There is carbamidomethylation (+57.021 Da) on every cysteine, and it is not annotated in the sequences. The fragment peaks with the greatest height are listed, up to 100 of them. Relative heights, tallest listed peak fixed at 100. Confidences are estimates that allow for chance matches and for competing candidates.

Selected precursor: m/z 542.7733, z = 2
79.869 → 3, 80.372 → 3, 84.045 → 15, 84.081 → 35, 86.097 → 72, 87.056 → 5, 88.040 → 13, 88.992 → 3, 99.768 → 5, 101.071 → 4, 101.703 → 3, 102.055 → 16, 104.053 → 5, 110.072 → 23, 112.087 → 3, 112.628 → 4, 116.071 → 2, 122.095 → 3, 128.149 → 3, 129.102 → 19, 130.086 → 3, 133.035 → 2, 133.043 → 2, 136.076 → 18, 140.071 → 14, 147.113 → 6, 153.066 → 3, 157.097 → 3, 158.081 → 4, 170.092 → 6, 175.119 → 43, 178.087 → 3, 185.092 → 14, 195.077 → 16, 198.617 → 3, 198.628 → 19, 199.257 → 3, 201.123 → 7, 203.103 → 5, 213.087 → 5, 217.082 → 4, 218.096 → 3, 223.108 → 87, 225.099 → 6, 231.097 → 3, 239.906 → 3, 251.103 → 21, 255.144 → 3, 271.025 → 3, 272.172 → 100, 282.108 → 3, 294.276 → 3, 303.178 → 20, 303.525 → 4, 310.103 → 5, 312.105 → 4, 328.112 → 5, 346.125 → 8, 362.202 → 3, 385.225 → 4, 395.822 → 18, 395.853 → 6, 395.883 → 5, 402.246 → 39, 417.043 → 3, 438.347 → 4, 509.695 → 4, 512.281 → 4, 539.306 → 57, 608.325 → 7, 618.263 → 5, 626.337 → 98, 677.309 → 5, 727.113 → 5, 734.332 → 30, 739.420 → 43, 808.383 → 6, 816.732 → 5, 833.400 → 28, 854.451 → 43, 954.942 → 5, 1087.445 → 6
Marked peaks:
175.119 y1
303.178 y2
402.246 y3
539.306 y4
626.337 y5
739.420 y6
854.451 y7
231.097 b2
346.125 b3
385.225 y3-NH3
608.325 y5-H2O
213.087 b2-H2O
328.112 b3-H2O
102.055 a1
203.103 a2
201.123 int LS
217.082 int TD
225.099 int SH
84.045 imm E-H2O
86.097 imm L/I
88.040 imm D
101.071 imm Q
110.072 imm H
112.087 imm R-NH3
Peptide matches:
1) ETDLSHVQR, probability 99%
Precursor error: +1.1 ppm; Explained intensity: 48%; Cleavages seen: 7 of 8; From protein: Hemoglobinase (P09841); Measured neutral mass: 1083.532 Da; Order not shown by the fragments: E1-T2

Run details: Sample origin: Schistosoma mansoni. Recorded for this sample: material: esophageal fragment; time: adult, 45 days after mouse infection. enzyme=trypsin.